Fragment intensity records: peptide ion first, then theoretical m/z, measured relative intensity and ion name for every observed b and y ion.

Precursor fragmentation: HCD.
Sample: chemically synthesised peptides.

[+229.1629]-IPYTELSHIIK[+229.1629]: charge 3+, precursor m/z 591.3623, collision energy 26
343.25; 16 <b1>
370.26; 31 <y4²⁺>
376.28; 28 <y1>
413.77; 16 <y5²⁺>
470.31; 9 <y6²⁺>
489.36; 100 <y2>
585.36; 28 <y8²⁺>
585.82; 81 <b8²⁺>
602.44; 51 <y3>
642.36; 74 <b9²⁺>
698.91; 13 <b10²⁺>
704.42; 3 <b4>
715.42; 30 <y10²⁺>
739.50; 9 <y4>
826.53; 9 <y5>
833.46; 20 <b5>
946.54; 14 <b6>
1033.58; 30 <b7>

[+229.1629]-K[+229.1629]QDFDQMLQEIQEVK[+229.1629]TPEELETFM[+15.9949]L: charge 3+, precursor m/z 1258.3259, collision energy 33
279.14; 52 <y2>
415.76; 16 <b3²⁺>
426.21; 23 <y3>
527.25; 10 <y4>
546.81; 43 <b5²⁺>
610.84; 18 <b6²⁺>
676.36; 34 <b7²⁺>
732.90; 29 <b8²⁺>
796.93; 54 <b9²⁺>
830.51; 17 <b3>
861.45; 100 <b10²⁺>
917.99; 51 <b11²⁺>
982.02; 20 <b12²⁺>
1046.54; 40 <b13²⁺>
1092.61; 22 <b5>
1096.08; 15 <b14²⁺>
1124.52; 12 <y9>
1274.71; 63 <b15²⁺>
1325.23; 31 <b16²⁺>
1351.71; 7 <b7>
1623.86; 7 <b21²⁺>

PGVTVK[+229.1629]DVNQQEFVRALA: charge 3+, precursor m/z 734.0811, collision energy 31
155.08; 68 <b2>
203.14; 5 <y2>
254.15; 46 <b3>
355.20; 19 <b4>
406.27; 36 <b6²⁺>
430.28; 18 <y4>
454.27; 8 <b5>
463.78; 100 <b7²⁺>
513.31; 24 <b8²⁺>
529.35; 11 <y5>
570.33; 16 <b9²⁺>
634.36; 19 <b10²⁺>
676.41; 32 <y6>
698.39; 13 <b11²⁺>
762.91; 8 <b12²⁺>
805.46; 41 <y7>
811.52; 8 <b6>
873.99; 39 <y13²⁺>
923.52; 25 <y14²⁺>
926.55; 17 <b7>
933.52; 40 <y8>
974.05; 46 <y15²⁺>
999.55; 4 <b16²⁺>
1023.58; 28 <y16²⁺>
1025.62; 8 <b8>
1052.09; 28 <y17²⁺>
1061.57; 21 <y9>
1139.66; 7 <b9>
1175.62; 53 <y10>
1274.69; 15 <y11>
1389.71; 9 <y12>